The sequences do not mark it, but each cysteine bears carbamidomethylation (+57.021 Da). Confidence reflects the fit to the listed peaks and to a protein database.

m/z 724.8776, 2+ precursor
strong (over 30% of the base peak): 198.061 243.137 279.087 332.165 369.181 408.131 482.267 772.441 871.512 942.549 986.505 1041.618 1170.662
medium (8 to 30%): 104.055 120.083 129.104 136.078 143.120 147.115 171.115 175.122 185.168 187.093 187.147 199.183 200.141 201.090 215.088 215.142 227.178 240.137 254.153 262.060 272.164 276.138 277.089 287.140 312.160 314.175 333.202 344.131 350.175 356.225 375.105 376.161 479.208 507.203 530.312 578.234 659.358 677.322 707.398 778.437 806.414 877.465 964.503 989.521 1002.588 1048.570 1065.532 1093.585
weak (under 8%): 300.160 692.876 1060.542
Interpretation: MM(+15.99)EVAVLENLQR (75%) or M(+15.99)MEVAVLENLQR (20%)
These differ only in where the modification sits.
Neutral mass: 1447.741 Da
Ion assignments, assuming the first: immonium M at 104.06; y1 at 175.12; b2-CH4SO at 215.09; b2 at 279.09; int EVA at 300.16; b3-CH4SO at 344.13; int M(+15.99)EV at 376.16; b3 at 408.13; a4 at 479.21; b4 at 507.20; y4 at 530.31; b5 at 578.23; y5 at 659.36; precursor-CH4SO²⁺ at 692.88; y6 at 772.44; y7 at 871.51; y8 at 942.55; y9 at 1041.62; y10 at 1170.66

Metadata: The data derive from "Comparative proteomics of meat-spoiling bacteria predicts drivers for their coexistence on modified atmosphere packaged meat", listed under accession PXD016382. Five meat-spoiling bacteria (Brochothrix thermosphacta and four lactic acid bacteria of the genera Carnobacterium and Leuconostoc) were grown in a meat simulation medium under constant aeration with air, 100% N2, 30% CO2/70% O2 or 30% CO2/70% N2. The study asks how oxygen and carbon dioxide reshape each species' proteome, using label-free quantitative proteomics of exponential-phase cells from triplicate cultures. Recorded for this sample: material: bacterial cells; medium: meat simulation medium; time: exponential growth phase. The digest was prepared with trypsin. Precursors were fragmented using HCD; instrument: Q Exactive HF-X.